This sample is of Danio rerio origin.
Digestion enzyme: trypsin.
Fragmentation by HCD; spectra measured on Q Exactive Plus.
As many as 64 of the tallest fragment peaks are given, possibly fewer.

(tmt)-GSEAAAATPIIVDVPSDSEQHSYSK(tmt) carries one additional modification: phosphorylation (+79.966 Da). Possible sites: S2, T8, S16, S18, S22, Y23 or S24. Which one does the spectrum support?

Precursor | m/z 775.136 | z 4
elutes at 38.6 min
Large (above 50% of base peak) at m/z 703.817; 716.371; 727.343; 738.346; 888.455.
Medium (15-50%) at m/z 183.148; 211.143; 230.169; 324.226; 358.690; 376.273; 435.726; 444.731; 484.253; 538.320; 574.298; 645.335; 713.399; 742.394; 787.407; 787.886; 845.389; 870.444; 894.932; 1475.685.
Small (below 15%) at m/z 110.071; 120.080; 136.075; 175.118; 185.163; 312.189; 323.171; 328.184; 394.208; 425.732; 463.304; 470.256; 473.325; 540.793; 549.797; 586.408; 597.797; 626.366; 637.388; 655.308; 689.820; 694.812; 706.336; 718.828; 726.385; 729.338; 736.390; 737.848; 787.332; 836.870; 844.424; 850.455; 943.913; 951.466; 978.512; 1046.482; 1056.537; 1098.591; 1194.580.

The residue carrying it is S16: (tmt)-GSEAAAATPIIVDVPS(ph)DSEQHSYSK(tmt). ion(s): y8++ at 597.797, y9++ at 655.308 and y8+ at 1194.580 | fits: S16 | does not fit: S18. It is S16, and not S22, that fits y8++ at 597.797, y4+ at 713.399 and y5+ at 850.455. What is seen for y3+ at 626.366, y4+ at 713.399 and y5+ at 850.455 fits S16 and does not fit Y23.

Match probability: 99%
Peak assignments: 110.071 imm. H, 136.075 imm. Y, 183.148 int PI-CO, 211.143 int PI, 230.169 whole tag, 312.189 int TPI, 324.226 int PII, 328.184 int IVD, 376.273 y1+, 425.732 y5++, 463.304 y2+, 538.320 int PIIVD, 574.298 b4+, 597.797 y8++, 626.366 y3+, 637.388 int PIIVDV, 645.335 b5+, 655.308 y9++, 689.820 y10-H3PO4++, 713.399 y4+, 716.371 b6+, 738.346 y11-H3PO4++, 787.332 y11++, 787.407 b7+, 787.886 y12-H3PO4++, 836.870 y12++, 845.389 y13-H3PO4++, 850.455 y5+, 870.444 b8-H2O+, 888.455 b8+, 894.932 y14-H3PO4++, 943.913 y14++, 951.466 y15-H3PO4++, 978.512 y6+, 1056.537 y17-H3PO4++, 1098.591 b10+, 1194.580 y8+, 1475.685 y11-H3PO4+